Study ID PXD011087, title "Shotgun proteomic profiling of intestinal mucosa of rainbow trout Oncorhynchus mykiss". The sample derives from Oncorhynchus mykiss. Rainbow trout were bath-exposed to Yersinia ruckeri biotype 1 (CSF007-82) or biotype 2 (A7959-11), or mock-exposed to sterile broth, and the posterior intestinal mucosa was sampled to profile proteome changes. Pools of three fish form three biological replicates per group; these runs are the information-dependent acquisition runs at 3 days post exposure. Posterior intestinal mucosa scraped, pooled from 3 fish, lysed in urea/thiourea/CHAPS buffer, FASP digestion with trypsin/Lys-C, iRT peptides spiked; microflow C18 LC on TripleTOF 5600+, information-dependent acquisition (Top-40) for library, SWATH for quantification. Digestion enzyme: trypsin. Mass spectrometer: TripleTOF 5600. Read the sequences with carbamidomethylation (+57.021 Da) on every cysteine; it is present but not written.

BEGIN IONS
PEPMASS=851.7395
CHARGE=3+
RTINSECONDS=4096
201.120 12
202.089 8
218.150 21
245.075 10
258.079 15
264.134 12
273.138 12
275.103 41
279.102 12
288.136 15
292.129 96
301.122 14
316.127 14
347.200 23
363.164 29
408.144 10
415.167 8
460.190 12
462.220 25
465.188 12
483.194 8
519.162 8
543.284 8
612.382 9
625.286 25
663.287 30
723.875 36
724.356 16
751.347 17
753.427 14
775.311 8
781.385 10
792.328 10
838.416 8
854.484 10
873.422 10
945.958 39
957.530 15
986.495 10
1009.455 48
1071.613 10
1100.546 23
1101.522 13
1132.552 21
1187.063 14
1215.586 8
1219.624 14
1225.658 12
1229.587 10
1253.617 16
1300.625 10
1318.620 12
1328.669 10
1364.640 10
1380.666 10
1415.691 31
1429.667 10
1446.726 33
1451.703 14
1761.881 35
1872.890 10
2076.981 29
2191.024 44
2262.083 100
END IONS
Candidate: YQANWESLDARPLPTWYDEAK
Assignment confidence: very strong, 99%
Modifications: none | Formula: C117H165N29O36 | Calculated monoisotopic mass: 2552.1972 Da | Bond coverage: 11 of 20 | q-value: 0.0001 | Protein match: Alpha-L-fucosidase (LOC110496904, A0A8C7VAG6) | Location: 26-46
Annotated peaks: 2262.083 (y19), 292.129 (b2), 1009.455 (y8), 2191.024 (y18), 275.103 (b2-NH3), 945.958 (y16^2), 723.875 (y12^2), 1761.881 (y15), 1446.726 (y12), 663.287 (b5), 363.164 (b3), 2076.981 (y17), 625.286 (y5), 462.220 (y4), 218.150 (y2), 288.136 (internal-TW), 1187.063 (y20-NH3^2), 316.127 (internal-WE), 201.120 (y2-NH3), 460.190 (b4-NH3), 264.134 (a2), 245.075 (internal-DE), 781.385 (y13^2), 792.328 (b6), 1872.890 (y16-H2O), 775.311 (b6-NH3)